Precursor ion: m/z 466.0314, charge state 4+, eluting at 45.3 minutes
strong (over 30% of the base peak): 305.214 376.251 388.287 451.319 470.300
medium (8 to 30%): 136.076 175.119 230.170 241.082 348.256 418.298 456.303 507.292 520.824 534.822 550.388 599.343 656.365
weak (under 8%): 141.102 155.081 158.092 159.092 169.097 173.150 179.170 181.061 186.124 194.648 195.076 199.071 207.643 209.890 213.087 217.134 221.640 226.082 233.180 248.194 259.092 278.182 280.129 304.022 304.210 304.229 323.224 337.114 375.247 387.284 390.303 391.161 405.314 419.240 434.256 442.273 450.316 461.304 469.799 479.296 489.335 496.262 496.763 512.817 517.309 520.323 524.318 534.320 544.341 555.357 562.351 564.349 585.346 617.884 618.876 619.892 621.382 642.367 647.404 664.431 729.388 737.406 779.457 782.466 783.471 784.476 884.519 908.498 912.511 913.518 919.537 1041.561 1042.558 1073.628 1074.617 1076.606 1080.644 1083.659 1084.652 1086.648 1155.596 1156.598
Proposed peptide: (+304.21)-AMK(+304.21)EENVK(+304.21) (confidence 99%)
Modifications: a TMTpro tag on the N-terminus, a TMTpro tag on K3 and a TMTpro tag on K8
Molecular formula: C63[13C]21H144N14[15N]6O23S
Calculated monoisotopic mass: 1860.0961 Da
Intensity explained: 46%
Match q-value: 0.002
Taxon: Rattus norvegicus
Neutral mass: 1860.096 Da
Order not shown by the fragments: none
Identified fragments: 305.214 (whole tag) | 348.256 (a1) | 376.251 (b1) | 451.319 (y1) | 470.300 (b3(2+)) | 479.296 (a2) | 507.292 (b2) | 534.822 (b4(2+)) | 550.388 (y2) | 599.343 (b5(2+)) | 647.404 (y3-NH3) | 656.365 (b6(2+)) | 664.431 (y3)

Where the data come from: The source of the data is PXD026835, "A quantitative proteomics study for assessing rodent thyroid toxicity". Taxonomy: Rattus norvegicus. Conditions of this sample: strain: Wistar (RjHan:WI), male; material: liver; fraction: 2. Digest: trypsin. Mass spectrometer Q Exactive HF, fragmentation HCD.